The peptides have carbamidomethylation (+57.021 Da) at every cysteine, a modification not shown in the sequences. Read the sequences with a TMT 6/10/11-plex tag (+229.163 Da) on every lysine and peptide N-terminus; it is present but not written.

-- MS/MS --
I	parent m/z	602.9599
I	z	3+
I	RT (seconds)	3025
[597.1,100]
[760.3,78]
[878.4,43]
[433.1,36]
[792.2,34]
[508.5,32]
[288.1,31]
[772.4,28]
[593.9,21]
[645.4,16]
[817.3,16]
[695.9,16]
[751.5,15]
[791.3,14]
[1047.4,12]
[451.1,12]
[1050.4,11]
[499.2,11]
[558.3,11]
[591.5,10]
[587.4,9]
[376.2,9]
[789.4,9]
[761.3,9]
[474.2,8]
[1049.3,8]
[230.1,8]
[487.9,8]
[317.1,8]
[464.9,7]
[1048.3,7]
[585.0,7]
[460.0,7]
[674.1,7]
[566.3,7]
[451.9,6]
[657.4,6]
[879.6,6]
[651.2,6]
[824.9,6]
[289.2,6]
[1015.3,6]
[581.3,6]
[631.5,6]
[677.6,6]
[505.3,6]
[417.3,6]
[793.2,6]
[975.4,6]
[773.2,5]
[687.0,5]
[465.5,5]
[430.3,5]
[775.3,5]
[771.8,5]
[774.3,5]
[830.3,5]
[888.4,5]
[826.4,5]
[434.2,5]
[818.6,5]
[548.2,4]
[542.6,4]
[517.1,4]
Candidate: TEGQFHSNMEELR
Assignment confidence: near certain, 99%
PTMs: only the fixed ones
Chemical formula: C73[13C]4H120N21[15N]O26S
Theoretical neutral mass: 1805.8569 Da
Matched intensity: 52%
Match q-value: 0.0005
Taxon: Mus musculus
Peak annotations:
288.1 y2
417.3 y3
499.2 b3-H2O or y8-H2O++
508.5 y8++ or b7++
597.1 p-H2O+++
645.4 b4
695.9 b10++
751.5 b11-H2O++
760.3 b11++
775.3 b5-NH3
791.3 y6
792.2 b5
793.2 b5 isotope
817.3 b12++
878.4 y7
1015.3 y8

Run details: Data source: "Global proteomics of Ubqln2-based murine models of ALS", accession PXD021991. The study covers Homo sapiens and Mus musculus. Experimental condition: material: hippocampus; tmt channels: Ubqln2 knockout and wild type littermates mixed; method: TMT10-plex SPS-MS3, Orbitrap Fusion; fraction: 7. The peptides come from proteins digested with trypsin. Peptides were fragmented with CID. The fragment scans are low resolution (about ±0.5 m/z).